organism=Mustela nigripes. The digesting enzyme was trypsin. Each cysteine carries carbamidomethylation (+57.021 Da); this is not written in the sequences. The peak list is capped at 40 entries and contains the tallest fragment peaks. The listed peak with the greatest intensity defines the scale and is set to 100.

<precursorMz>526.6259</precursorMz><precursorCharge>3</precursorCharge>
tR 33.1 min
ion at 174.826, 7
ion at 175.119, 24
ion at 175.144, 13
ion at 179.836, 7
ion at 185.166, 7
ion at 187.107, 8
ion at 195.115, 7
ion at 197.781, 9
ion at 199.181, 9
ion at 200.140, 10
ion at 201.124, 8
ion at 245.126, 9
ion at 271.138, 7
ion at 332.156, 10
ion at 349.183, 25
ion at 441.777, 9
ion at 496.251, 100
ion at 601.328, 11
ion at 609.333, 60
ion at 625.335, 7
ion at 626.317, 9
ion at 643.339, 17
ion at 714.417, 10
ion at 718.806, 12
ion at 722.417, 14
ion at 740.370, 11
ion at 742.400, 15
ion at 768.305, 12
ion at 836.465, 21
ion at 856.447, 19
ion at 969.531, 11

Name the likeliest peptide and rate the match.
KTDIQGVNLLFSSR
Confidence: very high

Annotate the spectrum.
[(175.119, "y1"), (245.126, "y2-NH3"), (271.138, "int GVN"), (332.156, "y3-NH3"), (349.183, "y3"), (496.251, "y4"), (609.333, "y5"), (625.335, "b6-H2O"), (626.317, "b6-NH3"), (643.339, "b6"), (714.417, "a7"), (722.417, "y6"), (742.400, "b7"), (836.465, "y7"), (856.447, "b8"), (969.531, "b9")]

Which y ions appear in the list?
y1, y3, y4, y5, y6 and y7.

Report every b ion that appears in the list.
b6, b7, b8 and b9.